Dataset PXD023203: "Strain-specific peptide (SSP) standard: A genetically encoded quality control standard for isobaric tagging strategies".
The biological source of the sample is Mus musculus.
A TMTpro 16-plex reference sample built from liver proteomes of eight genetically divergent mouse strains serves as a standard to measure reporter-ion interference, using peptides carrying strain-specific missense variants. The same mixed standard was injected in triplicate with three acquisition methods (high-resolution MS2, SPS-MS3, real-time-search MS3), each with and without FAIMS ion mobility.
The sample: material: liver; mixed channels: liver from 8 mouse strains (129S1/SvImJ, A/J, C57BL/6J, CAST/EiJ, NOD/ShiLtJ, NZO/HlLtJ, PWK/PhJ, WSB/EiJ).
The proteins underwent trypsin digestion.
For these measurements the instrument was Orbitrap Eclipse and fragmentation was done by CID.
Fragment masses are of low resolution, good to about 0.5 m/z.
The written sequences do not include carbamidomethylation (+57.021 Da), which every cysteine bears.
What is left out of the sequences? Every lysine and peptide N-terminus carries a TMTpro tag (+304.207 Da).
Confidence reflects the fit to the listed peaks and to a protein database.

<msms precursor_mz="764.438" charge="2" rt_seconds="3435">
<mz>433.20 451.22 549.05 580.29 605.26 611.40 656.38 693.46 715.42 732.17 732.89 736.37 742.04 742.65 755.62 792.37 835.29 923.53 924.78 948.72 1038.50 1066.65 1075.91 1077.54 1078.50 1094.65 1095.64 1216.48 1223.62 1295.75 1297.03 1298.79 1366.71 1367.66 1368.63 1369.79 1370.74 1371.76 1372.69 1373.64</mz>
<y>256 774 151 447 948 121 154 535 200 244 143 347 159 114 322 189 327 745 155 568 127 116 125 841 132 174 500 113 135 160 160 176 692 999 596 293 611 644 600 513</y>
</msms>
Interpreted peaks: 451.22 [y1], 580.29 [y2], 693.46 [y3], 792.37 [y4], 923.53 [y5], 1038.50 [y6], 1095.64 [y7], 433.20 [b1], 605.26 [b3], 736.37 [b4], 835.29 [b5], 948.72 [b6], 1077.54 [b7], 755.62 [p-H2O²⁺], 1078.50 [b7 M+1]
Top candidate: QGDMVLEK (secure)
Chemical formula: C54[13C]14H116N12[15N]4O20S
Share of listed intensity explained: 48%
Cleavages seen: 7 of 7
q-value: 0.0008
Species: Mus musculus
Residues the ladder does not order: none